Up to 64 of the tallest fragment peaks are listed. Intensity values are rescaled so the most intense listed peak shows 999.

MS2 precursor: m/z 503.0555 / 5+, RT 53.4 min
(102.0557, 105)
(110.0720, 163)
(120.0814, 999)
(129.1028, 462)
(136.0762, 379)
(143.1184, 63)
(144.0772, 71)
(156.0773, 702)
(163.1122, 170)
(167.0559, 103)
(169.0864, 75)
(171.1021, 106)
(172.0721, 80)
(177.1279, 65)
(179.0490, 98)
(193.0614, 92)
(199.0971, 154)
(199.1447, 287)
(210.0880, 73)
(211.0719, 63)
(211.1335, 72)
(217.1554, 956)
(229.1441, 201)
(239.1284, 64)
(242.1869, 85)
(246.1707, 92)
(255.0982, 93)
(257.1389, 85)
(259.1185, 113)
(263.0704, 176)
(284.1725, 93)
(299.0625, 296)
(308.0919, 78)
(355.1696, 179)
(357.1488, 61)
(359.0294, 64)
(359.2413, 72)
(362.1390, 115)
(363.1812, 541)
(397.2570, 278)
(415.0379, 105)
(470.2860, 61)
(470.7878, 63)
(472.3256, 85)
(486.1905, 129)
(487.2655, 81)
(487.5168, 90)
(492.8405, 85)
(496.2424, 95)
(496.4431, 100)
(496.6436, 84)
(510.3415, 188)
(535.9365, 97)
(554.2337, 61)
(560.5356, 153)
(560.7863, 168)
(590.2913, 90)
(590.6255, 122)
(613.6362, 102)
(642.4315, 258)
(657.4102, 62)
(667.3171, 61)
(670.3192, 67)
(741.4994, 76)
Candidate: NGTGGRSIYGEKFEDENFILKH
Chance of being right: 0.90
PTMs: none
Molecular formula: C111H167N31O36
Precursor mass error: +8.8 ppm
Explained intensity: 33%
Bonds covered: 8 of 21
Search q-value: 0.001
Protein match: Peptidyl-prolyl cis-trans isomerase A (Ppia, P17742)
Measured neutral mass: 2510.241 Da
Interpreted peaks: y1 = 156.0773; y2 = 284.1725; y3 = 397.2570; y4 = 510.3415; y5 = 657.4102; y13+++ = 535.9365; y14+++ = 590.2913; b2 = 172.0721; a2 = 144.0772; Imm-E = 102.0557; Imm-H = 110.0720; Imm-F = 120.0814; Imm-Y = 136.0762; y14+++ 13C = 590.6255

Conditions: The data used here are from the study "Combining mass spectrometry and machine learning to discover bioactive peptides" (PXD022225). The sample derives from Mus musculus. Protease digestion: not performed. Fragmentation method: HCD.